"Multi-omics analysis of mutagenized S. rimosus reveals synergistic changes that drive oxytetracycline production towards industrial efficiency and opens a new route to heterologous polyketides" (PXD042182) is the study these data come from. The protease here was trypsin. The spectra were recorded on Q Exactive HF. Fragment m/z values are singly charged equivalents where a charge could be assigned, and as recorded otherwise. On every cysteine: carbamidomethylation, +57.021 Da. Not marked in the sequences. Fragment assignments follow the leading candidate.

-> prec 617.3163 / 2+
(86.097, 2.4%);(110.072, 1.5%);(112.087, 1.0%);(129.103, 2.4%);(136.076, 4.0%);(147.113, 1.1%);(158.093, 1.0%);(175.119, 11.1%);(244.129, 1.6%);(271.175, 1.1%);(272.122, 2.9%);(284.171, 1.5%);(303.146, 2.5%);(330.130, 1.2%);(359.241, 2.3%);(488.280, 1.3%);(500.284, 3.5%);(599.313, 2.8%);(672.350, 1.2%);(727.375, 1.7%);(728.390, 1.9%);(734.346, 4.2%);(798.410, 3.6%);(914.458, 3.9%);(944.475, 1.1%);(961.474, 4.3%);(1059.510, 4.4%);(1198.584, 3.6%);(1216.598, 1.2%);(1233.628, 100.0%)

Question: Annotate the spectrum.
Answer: y(1) at 175.12, y(4) at 500.28, y(6) at 728.39, y(8) at 914.46, b(6) at 734.35, b(8) at 944.48, b(9) at 1059.51, y(1)-NH3 at 158.09, b(2)-NH3 at 303.15, p at 1233.63, L/I immonium at 86.10, R-NH3 immonium at 112.09, Y immonium at 136.08

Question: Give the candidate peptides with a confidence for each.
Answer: YRGEVEPIDR
Confidence in the match: 99%
Competing matches: nothing close

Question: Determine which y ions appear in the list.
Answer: y1, y4, y6 and y8.

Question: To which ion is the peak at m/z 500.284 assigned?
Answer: You are looking at y(4) at m/z 500.284, which corresponds to the last 4 residues (PIDR), charge 1+.

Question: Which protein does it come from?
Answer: 3-mercaptopyruvate sulfurtransferase (sseA, A0ABY3YWZ4), residues 176 to 185.

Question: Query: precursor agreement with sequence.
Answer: Expected m/z 617.3148; deviation +2.5 ppm.